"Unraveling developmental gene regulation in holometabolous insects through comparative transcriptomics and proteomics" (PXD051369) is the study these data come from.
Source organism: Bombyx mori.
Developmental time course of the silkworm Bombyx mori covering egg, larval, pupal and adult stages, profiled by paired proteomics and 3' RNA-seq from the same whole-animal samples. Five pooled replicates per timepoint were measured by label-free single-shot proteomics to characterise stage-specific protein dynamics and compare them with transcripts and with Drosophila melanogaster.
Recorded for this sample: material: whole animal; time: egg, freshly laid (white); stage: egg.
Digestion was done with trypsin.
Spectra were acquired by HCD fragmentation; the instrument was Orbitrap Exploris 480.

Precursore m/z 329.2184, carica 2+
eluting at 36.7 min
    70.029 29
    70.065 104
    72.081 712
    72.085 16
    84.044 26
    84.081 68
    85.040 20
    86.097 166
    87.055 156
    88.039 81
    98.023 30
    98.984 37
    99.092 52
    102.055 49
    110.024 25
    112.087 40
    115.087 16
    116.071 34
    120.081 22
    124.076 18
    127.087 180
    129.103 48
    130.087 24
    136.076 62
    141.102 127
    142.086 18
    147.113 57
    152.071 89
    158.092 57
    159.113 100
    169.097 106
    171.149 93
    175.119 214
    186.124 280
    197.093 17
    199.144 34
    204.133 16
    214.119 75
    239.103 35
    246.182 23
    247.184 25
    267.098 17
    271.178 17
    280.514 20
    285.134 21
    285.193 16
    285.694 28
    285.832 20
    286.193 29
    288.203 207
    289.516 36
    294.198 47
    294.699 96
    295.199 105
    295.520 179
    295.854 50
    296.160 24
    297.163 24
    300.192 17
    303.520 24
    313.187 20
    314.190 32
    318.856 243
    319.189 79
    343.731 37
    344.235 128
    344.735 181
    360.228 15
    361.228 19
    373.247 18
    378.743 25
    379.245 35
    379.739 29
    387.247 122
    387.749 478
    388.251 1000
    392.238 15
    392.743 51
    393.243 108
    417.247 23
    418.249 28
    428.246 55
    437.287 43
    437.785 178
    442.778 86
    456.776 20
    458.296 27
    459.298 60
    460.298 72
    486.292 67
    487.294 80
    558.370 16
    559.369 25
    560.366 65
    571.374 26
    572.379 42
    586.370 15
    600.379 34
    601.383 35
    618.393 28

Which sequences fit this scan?
VVAIAGK
Chance of being right: 90%
Not ruled out: nothing close

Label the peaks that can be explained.
V immonium 72.081, K-NH3 immonium 84.081, L/I immonium 86.097, y1-H2O+ 129.103, y1-NH3+ 130.087, y1+ 147.113, a2+ 171.149, y2-H2O+ 186.124, b2+ 199.144, y2+ 204.133, internal-AIAG 313.187, y4+ 388.251, y5+ 459.298, y6+ 558.370

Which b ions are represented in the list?
b2.

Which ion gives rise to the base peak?
The peak at m/z 388.251 is the ion y4+, which here means the last 4 residues (IAGK), charge 1+.

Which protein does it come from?
Trans-1,2-dihydrobenzene-1,2-diol dehydrogenase (A0A8R2C7X8), residues 37 to 43; it is shared, with other genes numbering 1.